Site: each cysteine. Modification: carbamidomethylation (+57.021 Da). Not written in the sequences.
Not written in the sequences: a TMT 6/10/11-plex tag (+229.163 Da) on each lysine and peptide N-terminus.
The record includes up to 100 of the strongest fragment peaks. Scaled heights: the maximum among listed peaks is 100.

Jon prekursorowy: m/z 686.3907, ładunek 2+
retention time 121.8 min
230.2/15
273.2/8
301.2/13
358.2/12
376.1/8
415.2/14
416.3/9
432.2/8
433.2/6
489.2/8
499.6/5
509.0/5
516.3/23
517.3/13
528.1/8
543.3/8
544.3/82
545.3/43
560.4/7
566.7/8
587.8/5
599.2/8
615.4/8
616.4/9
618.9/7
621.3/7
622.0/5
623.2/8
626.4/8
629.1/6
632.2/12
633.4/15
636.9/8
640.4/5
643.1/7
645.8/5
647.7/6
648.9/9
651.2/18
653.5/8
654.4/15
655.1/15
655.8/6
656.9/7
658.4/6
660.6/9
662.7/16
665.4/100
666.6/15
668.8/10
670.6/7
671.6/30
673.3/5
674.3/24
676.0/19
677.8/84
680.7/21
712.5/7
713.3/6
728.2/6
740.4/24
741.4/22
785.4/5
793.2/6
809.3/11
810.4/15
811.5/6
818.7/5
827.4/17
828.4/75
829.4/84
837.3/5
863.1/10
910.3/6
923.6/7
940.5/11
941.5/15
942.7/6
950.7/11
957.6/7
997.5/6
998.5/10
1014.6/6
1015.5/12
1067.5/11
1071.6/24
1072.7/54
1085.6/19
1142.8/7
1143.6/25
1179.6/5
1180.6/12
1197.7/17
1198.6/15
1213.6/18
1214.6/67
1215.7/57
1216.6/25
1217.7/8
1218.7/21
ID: AGGEPVSLGSLR
How sure: firm, 99%
Also possible: nothing close
Modifications: only the fixed ones
Cleavages seen: 8 of 11
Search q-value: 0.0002
Protein: Glutathione peroxidase 1 (Gpx1, P04041)
Organism: Rattus norvegicus
Precursor neutral mass: 1370.767 Da
Specificity: one end was not made by the enzyme
Order taken from the database: P5-V6, G9-L11
Peak annotations:
mz,ion
273.2,a1
301.2,b1
358.2,b2
415.2,b3
432.2,y4
516.3,a4
544.3,b4
615.4,y6-17
632.2,y6
677.8,p-18^2+
740.4,b6
827.4,b7
828.4,y8
940.5,b8
957.6,y9
1014.6,y10
1071.6,y11
1179.6,b11-18
1197.7,b11
1198.6,b11 M+1

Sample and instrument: Sample source (organism): Rattus norvegicus. Protease used: trypsin. Fragmentation: CID; instrument: Orbitrap Fusion Lumos. The fragment scans are low resolution (about ±0.5 m/z).